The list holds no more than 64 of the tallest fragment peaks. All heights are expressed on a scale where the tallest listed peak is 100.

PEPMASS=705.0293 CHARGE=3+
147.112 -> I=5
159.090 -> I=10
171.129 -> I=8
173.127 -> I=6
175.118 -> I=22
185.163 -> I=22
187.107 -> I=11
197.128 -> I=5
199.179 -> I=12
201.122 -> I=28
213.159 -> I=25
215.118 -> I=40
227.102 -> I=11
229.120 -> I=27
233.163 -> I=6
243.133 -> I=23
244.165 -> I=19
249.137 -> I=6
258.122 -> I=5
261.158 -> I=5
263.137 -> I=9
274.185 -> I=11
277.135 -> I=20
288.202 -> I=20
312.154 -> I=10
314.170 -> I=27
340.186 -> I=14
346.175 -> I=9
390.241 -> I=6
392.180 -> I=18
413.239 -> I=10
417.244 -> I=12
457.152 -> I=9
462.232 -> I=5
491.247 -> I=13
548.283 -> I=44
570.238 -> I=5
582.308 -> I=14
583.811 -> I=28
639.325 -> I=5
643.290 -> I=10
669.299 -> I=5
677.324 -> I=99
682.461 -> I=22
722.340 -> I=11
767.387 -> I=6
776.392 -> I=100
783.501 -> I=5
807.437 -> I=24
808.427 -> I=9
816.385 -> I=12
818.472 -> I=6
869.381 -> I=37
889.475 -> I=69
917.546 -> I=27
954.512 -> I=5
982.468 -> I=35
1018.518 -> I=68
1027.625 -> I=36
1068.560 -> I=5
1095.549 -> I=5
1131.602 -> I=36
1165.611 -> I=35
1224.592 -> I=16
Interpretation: VDVVDDPELLELVEMELR
Confidence: 99%
Other candidates: none in contention
Elemental formula: C92H153N21O33S; Mass error: +0.0 ppm; Explained intensity: 58%
Assigned peaks:
175.118  y1
185.163  int(LV-CO)
187.107  a2
213.159  int(LV)
227.102  int(PE)
243.133  int(EL)
288.202  y2
314.170  b3
340.186  int(PEL)
413.239  b4
417.244  y3
457.152  int(DDPE)
548.283  y4
582.308  int(PELLE)
643.290  b6
677.324  y5
776.392  y6
869.381  b8
889.475  y7
982.468  b9
1018.518  y8
1095.549  b10
1131.602  y9
1224.592  b11

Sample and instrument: The analysed material came from Arabidopsis thaliana. Proteins were proteolysed with trypsin.